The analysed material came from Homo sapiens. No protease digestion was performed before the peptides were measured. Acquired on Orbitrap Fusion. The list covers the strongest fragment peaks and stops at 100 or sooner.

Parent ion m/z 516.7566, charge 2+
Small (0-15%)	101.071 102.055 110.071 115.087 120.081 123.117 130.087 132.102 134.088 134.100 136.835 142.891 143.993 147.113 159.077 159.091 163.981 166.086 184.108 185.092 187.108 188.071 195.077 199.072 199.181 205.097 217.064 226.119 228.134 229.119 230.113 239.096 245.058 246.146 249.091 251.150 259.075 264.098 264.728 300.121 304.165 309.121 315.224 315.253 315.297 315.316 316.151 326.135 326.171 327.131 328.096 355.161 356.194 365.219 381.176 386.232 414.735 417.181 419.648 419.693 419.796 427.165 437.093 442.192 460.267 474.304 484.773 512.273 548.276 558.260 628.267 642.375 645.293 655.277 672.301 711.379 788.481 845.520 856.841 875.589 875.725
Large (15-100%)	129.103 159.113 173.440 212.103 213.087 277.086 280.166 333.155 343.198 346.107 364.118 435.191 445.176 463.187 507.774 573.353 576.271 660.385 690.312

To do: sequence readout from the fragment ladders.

The precursor, m/z 516.7566 with charge state 2+, has neutral mass 1031.499 Da.

Here is the y series, read from the C-terminus and starting from water plus a proton (19.018):
y1 132.102: +113.084 = L/I
y2 246.146: +114.044 = N
y3 343.198: +97.052 = P
The gap from the last y ion to the whole peptide (MH+) is 689.31, which corresponds to a stretch that the mass alone does not identify

In the b series, reading runs from the N-terminus and begins at a proton (1.007):
b2 277.086: +276.079 = a gap, perhaps E + M(+15.99)
b3 364.118: +87.032 = S
b4 463.187: +99.069 = V
b5 576.271: +113.084 = L/I
b6 690.312: +114.041 = N
End of the b ladder to MH+ - H2O: 324.18 = a stretch that the mass alone does not identify

The steps fix [gap 276.079]SVLNPNL, where a mass stands for residues that they leave open. Any L could be I.

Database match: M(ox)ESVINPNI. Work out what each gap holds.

276.079 Da is M(ox)E, whose residues add up to 276.078.
Peptide mass: 1031.496 Da (calculated).

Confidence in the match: 99%
Ions assigned:
  445.18 b4-H2O
  277.09 b2
  463.19 b4
  364.12 b3
  346.11 b3-H2O
  576.27 b5
  213.09 b2-CH4SO
  343.20 y3
  690.31 b6
  435.19 a4
  259.08 b2-H2O
  326.17 y3-NH3
  548.28 a5
  249.09 a2
  228.13 y2-H2O
  558.26 b5-H2O
  246.15 y2
  132.10 y1
  229.12 y2-NH3
  512.27 b5-CH4SO
  672.30 b6-H2O
  300.12 b3-CH4SO
  316.15 internal-ESV
  102.06 Imm-E